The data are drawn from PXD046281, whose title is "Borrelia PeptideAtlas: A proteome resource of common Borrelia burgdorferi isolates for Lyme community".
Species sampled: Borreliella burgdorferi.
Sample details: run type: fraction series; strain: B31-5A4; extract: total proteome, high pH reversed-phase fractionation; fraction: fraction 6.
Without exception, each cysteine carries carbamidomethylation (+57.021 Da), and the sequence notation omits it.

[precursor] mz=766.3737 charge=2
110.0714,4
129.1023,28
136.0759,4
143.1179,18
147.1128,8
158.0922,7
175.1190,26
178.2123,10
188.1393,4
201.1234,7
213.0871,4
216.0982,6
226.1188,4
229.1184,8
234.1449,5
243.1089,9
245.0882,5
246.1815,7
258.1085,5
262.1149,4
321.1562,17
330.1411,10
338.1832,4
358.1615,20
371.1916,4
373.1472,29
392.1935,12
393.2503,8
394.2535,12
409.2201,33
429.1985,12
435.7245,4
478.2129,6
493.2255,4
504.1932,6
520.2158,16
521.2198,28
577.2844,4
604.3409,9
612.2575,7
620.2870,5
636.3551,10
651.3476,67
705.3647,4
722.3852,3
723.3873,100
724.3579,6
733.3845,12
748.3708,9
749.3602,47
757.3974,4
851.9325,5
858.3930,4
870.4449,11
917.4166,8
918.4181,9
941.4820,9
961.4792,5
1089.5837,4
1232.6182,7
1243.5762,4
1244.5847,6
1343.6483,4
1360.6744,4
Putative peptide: unassigned
Neutral mass: 1530.733 Da